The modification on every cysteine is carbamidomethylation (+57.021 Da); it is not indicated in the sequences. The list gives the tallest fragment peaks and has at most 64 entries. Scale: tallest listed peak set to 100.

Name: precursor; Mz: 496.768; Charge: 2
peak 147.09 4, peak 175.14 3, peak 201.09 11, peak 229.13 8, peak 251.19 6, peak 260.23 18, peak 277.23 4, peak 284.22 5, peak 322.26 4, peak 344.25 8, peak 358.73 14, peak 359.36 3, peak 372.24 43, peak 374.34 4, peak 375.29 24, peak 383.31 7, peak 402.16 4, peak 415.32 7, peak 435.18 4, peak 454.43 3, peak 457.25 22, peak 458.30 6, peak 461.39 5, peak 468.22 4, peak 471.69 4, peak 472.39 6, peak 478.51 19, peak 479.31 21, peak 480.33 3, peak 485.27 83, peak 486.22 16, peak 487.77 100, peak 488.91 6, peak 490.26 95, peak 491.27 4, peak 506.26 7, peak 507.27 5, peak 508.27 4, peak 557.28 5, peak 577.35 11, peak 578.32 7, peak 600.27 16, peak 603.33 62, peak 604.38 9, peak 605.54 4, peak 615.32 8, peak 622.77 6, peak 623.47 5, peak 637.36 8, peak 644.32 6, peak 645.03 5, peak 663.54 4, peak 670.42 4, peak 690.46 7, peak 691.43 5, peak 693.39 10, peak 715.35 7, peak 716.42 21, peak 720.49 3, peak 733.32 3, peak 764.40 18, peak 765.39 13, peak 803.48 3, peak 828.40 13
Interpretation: EFLLDDIK [0.99]
Modified residues: none
Formula: C46H73N9O15
Bonds covered: 6 of 7
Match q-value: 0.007
Source protein: Myosin heavy chain, non-muscle (CGI_10008717, K1QXX7)
Residues: 69-76
Observed mass: 991.521 Da
Fragment ions:
parent-18(2+) 487.77
y4 490.26
b4-18 485.27
y5 603.33
b3-18 372.24
y3 375.29
y6 716.42
y2 260.23
b5-18 600.27
b4-18 isotope 486.22
y6(2+) 358.73
b7-18 828.40
y5 isotope 604.38
b6-18 715.35
b2 277.23
y1 147.09
y4 isotope 491.27
b6 733.32

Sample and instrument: The biological material was derived from Magallana gigas. Conditions of this sample: material: gill mitochondria; extract: phosphoprotein-enriched mitochondrial proteins. For digestion, trypsin was used. Low-resolution MS/MS; allow 0.5 m/z on fragment masses.